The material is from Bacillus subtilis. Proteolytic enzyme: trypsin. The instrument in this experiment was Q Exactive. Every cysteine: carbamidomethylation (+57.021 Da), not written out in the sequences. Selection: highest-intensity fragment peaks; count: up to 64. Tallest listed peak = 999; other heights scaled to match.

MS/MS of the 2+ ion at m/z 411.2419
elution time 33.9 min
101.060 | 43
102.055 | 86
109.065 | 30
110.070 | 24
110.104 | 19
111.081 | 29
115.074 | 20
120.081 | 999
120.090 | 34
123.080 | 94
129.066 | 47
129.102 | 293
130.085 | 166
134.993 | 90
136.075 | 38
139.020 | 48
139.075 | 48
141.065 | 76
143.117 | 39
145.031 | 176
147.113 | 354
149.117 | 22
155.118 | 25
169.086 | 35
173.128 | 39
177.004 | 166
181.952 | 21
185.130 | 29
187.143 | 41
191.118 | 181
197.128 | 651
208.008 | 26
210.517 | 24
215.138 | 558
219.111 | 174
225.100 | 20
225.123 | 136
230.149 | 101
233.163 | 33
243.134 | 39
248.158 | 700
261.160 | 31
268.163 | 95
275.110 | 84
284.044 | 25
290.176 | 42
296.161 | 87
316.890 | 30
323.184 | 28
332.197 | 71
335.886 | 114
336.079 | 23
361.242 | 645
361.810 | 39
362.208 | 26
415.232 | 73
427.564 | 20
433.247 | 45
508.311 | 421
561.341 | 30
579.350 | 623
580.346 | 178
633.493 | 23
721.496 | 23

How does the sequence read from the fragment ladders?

Given a precursor m/z of 411.2419 and a charge of 2+, the neutral mass equals 820.469 Da.

We read the y series from the C-terminus, starting from water plus a proton (19.018):
y1 147.113: +128.095 = K
y2 248.158: +101.045 = T
y3 361.242: +113.084 = L/I
y4 508.311: +147.069 = F
y5 579.350: +71.039 = A
The whole peptide (MH+) lies 242.13 above the last y ion, matching a mass that would fit E + L/I, or K + N

Putting the steps together: [gap 242.13]AFLTK. This is not a full sequence. Mass does not tell L from I, so L stands for either.

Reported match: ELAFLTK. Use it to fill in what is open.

242.13 Da is EL, whose residues add up to 242.127.
Total: 820.469 Da calculated, 820.469 Da from the precursor.

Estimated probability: 95%
Ion assignments: 102.055 a1; 120.081 immonium F; 129.102 y1-H2O; 130.085 y1-NH3; 147.113 y1; 185.130 internal LA; 191.118 internal AF-CO; 215.138 a2; 219.111 internal AF; 225.123 b2-H2O; 230.149 y2-H2O; 233.163 internal FL-CO; 243.134 b2; 248.158 y2; 261.160 internal FL; 290.176 y5++; 296.161 b3-H2O; 332.197 internal LAF; 361.242 y3; 362.208 internal FLT; 508.311 y4; 561.341 y5-H2O; 579.350 y5